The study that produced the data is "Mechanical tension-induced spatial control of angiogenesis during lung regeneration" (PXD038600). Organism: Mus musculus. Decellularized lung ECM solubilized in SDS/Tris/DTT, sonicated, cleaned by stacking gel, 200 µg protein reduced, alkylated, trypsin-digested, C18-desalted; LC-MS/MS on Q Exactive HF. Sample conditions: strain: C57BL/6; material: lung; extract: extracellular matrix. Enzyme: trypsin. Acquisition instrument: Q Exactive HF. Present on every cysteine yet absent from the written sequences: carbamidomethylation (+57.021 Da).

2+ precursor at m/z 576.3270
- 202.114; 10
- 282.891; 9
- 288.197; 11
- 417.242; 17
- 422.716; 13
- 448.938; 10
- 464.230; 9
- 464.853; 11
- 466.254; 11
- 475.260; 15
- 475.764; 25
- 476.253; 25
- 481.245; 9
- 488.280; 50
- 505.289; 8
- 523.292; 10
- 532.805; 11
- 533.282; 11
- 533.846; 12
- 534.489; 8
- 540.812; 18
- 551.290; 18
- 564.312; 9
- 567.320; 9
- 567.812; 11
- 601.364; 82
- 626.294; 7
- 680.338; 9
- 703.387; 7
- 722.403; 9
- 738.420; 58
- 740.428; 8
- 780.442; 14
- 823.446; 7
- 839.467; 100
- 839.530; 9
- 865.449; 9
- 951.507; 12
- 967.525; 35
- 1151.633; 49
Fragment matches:
y2+ +LR: 288.20
y3+ +E: 417.24
y4+ +A: 488.28
y5+ +L: 601.36
y6+ +H: 738.42
y7+ +T: 839.47
y8+ +Q: 967.53
y9++ +L: 540.81
b5+: 551.29
y8-H2O++: 475.26
b5-H2O+: 533.28
a5+: 523.29
precursor-H2O++: 567.32
precursor-NH3++: 567.81
Rank 1: ALQTHLAELR [high, 99%]
Elemental formula: C50H86N16O15
Theoretical neutral mass: 1150.6459 Da
Precursor error: -5.6 ppm
Explained intensity: 58%
Protein match: Ciliary rootlet coiled-coil protein 2 (Crocc2, F6XLV1)
Species: Mus musculus